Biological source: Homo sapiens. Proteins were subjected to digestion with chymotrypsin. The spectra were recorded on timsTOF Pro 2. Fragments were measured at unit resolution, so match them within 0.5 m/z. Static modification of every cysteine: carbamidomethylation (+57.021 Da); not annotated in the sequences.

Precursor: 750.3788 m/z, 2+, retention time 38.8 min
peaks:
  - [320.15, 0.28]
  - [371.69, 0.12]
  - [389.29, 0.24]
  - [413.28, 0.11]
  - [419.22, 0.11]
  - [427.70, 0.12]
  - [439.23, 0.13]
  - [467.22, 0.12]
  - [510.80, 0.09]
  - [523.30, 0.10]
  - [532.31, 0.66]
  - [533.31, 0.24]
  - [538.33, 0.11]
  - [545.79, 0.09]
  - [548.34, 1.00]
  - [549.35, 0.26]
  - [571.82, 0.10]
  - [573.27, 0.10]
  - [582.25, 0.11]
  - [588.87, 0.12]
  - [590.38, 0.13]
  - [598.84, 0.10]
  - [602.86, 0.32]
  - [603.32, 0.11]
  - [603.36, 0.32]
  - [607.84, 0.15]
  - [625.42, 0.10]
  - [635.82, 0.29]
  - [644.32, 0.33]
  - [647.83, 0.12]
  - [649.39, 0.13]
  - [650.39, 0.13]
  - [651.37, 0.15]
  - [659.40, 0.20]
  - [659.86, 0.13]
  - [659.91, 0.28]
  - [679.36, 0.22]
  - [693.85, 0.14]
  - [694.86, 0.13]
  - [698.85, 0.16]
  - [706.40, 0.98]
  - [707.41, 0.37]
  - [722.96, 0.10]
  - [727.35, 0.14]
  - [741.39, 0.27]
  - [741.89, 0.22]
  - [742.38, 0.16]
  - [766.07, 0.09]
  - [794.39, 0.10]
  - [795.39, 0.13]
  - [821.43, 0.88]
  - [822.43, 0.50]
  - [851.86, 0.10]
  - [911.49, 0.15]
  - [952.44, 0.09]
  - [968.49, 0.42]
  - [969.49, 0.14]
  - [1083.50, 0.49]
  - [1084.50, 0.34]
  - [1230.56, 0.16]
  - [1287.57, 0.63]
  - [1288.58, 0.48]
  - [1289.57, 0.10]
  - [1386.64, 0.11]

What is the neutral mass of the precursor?
1498.743 Da, calculated as (m/z − 1.00728) × 2.

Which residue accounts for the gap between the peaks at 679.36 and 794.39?
Gap of 115.03 observed, consistent with residue mass 115.03 for aspartate (D).

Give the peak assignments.
548.34 is y4, 649.39 is y5, 706.40 is y6, 821.43 is y7, 968.49 is y8, 1083.50 is y9, 1230.56 is y10, 1287.57 is y11, 644.32 is y11 2+, 1386.64 is y12, 693.85 is y12 2+, 532.31 is b5, 679.36 is b6, 794.39 is b7, 952.44 is b9, 603.36 is b11 2+, 659.86 is b12 2+, 389.29 is a4, 741.39 is precursor-H2O 2+, 533.31 is b5 isotope, 549.35 is y4 isotope, 707.41 is y6 isotope, 822.43 is y7 isotope, 969.49 is y8 isotope, 1084.50 is y9 isotope, 1288.58 is y11 isotope

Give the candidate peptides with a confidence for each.
1. IVGFDFDGTPRLY, probability 99%

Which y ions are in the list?
y4, y5, y6, y7, y8, y9, y10, y11 and y12.

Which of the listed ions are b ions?
b5, b6, b7, b9, b11 and b12.

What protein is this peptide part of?
Proteasome subunit alpha type-7 (PSMA7, O14818), residues 133 to 145.